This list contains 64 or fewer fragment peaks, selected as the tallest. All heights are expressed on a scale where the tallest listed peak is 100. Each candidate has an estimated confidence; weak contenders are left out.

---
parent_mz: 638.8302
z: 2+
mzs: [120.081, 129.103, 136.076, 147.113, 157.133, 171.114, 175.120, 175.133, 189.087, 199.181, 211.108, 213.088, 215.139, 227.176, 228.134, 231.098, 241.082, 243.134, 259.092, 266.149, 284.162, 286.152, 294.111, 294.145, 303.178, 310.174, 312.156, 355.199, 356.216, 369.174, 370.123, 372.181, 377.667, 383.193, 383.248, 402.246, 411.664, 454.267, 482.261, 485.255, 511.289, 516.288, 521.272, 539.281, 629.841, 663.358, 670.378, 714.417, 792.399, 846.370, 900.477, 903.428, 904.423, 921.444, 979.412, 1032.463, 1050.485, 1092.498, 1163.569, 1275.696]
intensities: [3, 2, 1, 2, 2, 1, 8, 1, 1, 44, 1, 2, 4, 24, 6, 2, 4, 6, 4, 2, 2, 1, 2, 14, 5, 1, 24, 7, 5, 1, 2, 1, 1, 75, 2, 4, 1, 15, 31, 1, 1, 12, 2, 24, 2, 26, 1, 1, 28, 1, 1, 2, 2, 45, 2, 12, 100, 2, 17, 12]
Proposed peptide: LLEEEFNVQR
Match confidence: 0.99
Close rivals: -
Chemical formula: C56H89N15O19 | Precursor error: -0.1 ppm | Intensity explained: 58% | Backbone bonds with an ion: 9 of 9 | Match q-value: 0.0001 | Observed mass: 1275.646 Da | Stretches of unproven order: none
Ion assignments: y_1 (175.120), y_2 (303.178), y_3 (402.246), y_4 (516.288), y_5 (663.358), y_6 (792.399), y_7 (921.444), y_8 (1050.485), y_9 (1163.569), b_2 (227.176), b_3 (356.216), y_2-NH3 (286.152), y_7-H2O (903.428), y_7-NH3 (904.423), a_2 (199.181), LE-CO internal (215.139), VQ internal (228.134), EE-CO internal (231.098), EE-H2O internal (241.082), LE internal (243.134), EE internal (259.092), immonium F (120.081)

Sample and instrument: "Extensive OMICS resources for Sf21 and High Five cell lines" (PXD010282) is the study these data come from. Species in the dataset: Spodoptera frugiperda and Trichoplusia ni. The peptides result from digestion with trypsin. These are deconvoluted peaks, so an ion of higher charge, the precursor included, can appear at its 1+ m/z.